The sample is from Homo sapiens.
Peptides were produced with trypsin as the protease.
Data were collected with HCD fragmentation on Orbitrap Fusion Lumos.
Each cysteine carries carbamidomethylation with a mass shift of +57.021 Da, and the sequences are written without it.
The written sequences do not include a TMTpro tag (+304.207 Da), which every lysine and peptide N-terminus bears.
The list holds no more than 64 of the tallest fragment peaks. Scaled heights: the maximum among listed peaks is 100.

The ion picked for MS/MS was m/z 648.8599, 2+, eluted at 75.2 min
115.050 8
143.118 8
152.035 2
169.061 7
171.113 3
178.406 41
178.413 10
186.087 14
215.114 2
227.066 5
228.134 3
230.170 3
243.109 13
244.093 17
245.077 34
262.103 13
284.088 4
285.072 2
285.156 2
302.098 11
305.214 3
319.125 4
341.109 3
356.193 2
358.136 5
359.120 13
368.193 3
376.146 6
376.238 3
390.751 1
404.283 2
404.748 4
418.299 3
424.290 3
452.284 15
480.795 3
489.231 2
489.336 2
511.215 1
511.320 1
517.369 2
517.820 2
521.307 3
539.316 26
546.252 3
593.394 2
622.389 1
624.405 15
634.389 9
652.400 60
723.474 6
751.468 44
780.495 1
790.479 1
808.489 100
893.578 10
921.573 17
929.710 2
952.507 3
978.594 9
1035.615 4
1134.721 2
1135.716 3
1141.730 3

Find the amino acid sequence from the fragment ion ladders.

Precursor at m/z 648.8599 and 2+, hence neutral mass 1295.705 Da.

y series, C-terminal residue first, counted from water plus a proton (19.018):
y2 262.103: +243.085 = a mass that would fit D + Q, or E + N, or G + W
y3 319.125: +57.022 = G
y4 376.146: +57.021 = G
y5 489.231: +113.085 = L/I
y6 546.252: +57.021 = G
Difference between MH+ and the last y ion: 750.46 = an unresolved gap

b ladder, read from the N-terminal end, beginning with a proton (1.007):
b1 452.284: +451.277 = F with the terminal +304.21
b2 539.316: +87.032 = S
b3 652.400: +113.084 = L/I
b4 751.468: +99.068 = V
b5 808.489: +57.021 = G
b6 921.573: +113.084 = L/I
b7 978.594: +57.021 = G
b8 1035.615: +57.021 = G
The gap from the last b ion to the whole peptide (MH+, less water) is 243.09, which corresponds to a mass that would fit D + Q, or E + N, or G + W

Reading, N- to C-terminus: FSLVGLGG[243.085] (unresolved stretches are given as masses). Leu and Ile weigh the same, so both are written L.

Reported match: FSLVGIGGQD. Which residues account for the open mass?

QD weighs 243.086, for the gap of 243.085.
The peptide's calculated mass is 1295.705 Da.

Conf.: almost certain
Labelled peaks:
262.103	y2
319.125	y3
376.146	y4
489.231	y5
546.252	y6
452.284	b1
539.316	b2
652.400	b3
751.468	b4
808.489	b5
921.573	b6
978.594	b7
1035.615	b8
244.093	y2-H2O
245.077	y2-NH3
302.098	y3-NH3
358.136	y4-H2O
359.120	y4-NH3
521.307	b2-H2O
634.389	b3-H2O
790.479	b5-H2O
424.290	a1
511.320	a2
624.405	a3
723.474	a4
780.495	a5
893.578	a6
115.050	internal GG
143.118	internal GI-CO
171.113	internal GI
186.087	internal GQ
228.134	internal GIG
243.109	internal GGQ
285.156	internal GIGG
356.193	internal IGGQ
305.214	whole tag